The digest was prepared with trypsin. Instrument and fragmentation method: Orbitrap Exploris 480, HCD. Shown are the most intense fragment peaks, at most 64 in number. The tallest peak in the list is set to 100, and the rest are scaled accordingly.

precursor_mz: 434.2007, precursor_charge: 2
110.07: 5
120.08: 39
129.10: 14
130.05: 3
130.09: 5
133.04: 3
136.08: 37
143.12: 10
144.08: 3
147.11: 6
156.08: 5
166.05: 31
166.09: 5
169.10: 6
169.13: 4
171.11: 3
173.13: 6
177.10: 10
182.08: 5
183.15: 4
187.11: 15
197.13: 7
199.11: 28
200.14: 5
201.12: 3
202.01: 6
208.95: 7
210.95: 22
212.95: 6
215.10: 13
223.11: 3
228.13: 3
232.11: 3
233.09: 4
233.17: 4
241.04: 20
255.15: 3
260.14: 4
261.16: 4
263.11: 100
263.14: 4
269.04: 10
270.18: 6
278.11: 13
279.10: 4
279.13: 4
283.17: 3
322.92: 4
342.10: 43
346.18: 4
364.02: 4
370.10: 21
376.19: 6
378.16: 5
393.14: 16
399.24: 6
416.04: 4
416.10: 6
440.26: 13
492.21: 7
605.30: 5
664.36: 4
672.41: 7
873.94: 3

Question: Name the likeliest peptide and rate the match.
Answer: VDYNLPM[Oxidation]
Probability correct: 98%

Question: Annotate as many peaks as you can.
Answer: 136.08 is Y immonium, 166.05 is y1, 187.11 is a2, 199.11 is y2-64, 215.10 is b2, 263.11 is y2, 376.19 is y3, 378.16 is b3, 393.14 is int. DYN, 492.21 is b4, 605.30 is b5

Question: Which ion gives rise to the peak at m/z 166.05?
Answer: m/z 166.05 is labelled y1, which refers to the last residue (M), charge 1+.

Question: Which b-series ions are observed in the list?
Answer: b2, b3, b4 and b5.